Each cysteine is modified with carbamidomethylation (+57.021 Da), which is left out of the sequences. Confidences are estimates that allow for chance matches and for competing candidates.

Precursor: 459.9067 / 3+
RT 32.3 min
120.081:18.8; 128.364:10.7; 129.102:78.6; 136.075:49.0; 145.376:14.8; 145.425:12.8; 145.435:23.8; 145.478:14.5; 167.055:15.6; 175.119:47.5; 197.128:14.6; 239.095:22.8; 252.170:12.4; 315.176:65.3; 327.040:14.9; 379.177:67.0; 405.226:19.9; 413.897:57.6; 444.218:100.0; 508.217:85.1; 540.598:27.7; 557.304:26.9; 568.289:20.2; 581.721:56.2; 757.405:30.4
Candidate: KKLEEELEGM[+15.9949]R
Match probability: 99%
Modified residues: oxidation on M10
Chemical formula: C57H100N16O21S
Precursor error: +0.9 ppm
Bonds covered: 5 of 10
Organism: Homo sapiens
Precursor neutral mass: 1376.698 Da
Matched peaks: 129.102 b2²⁺ | 175.119 y1 | 315.176 y3-CH4SO | 379.177 y3 | 444.218 y4-CH4SO | 508.217 y4 | 557.304 y5-CH4SO | 757.405 b6

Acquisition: The sample is from Homo sapiens. Anti-KIF11 immunoprecipitation with protein G agarose; SDS-PAGE, Sypro Ruby/Coomassie staining, gel slices pooled into high and low molecular weight samples; in-gel trypsin digestion, C18 desalting; LC-MS/MS on Q Exactive HF. Sample conditions: strain: Caco2; material: cell lysate immunoprecipitate; genotype: RAB11 knockdown; treatment: anti-KIF11 immunoprecipitation. Digestion protease: trypsin. Instrument and fragmentation method: Q Exactive HF, HCD.